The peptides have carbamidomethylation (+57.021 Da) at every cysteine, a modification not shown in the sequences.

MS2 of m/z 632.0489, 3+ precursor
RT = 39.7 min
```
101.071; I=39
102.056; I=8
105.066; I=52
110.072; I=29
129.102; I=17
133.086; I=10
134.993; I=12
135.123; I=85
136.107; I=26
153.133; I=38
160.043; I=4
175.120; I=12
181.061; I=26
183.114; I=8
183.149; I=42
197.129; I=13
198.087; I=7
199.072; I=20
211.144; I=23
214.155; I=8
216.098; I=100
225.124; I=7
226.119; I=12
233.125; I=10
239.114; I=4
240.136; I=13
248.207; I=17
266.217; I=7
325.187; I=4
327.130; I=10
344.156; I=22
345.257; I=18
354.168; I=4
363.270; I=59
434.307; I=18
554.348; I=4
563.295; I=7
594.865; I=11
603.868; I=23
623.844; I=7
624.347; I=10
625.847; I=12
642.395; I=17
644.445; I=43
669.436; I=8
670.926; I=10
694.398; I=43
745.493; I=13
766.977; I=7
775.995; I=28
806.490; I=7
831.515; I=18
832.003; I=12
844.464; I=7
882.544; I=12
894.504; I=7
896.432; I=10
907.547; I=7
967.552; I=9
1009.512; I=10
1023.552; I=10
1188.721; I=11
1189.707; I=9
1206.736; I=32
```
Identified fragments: [(153.133, "y1"), (266.217, "y2"), (363.270, "y3"), (434.307, "y4"), (644.445, "y6"), (745.493, "y7"), (882.544, "y8"), (1206.736, "y11"), (603.868, "y11++"), (670.926, "y12++"), (775.995, "y14++"), (216.098, "b2"), (344.156, "b3"), (625.847, "b11++"), (135.123, "y1-H2O"), (136.107, "y1-NH3"), (248.207, "y2-H2O"), (345.257, "y3-H2O"), (1188.721, "y11-H2O"), (1189.707, "y11-NH3"), (594.865, "y11-H2O++"), (831.515, "y15-NH3++"), (198.087, "b2-H2O"), (199.072, "b2-NH3"), (327.130, "b3-NH3"), (183.149, "internal PL-CO"), (211.144, "internal PL"), (226.119, "internal QP"), (239.114, "internal HT"), (325.187, "internal PQV"), (563.295, "internal PQVHT"), (669.436, "internal PLK[Label:13C(6)]PQV"), (101.071, "imm Q"), (110.072, "imm H")]
Putative IDs:
1. SQQPLK[Label:13C(6)]PQVHTPIAPIK[Label:13C(6)] 99%
Precursor mass error: +0.5 ppm
Matched intensity: 69%
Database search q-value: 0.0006
Protein match: SCY1-like protein 2 (Scyl2, Q8CFE4)
Neutral mass: 1893.125 Da
Order taken from the database: S1-Q2, P4-L5, P7-V9, P12-I13

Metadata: The sample under study is from Mus musculus. Conditions of this sample: material: embryonic stem cells; silac mix: Tet1 FLAG IP (light) vs empty vector IP (heavy). Proteolytic enzyme: trypsin. Peptides were fragmented with HCD and the spectra were recorded on LTQ Orbitrap Velos.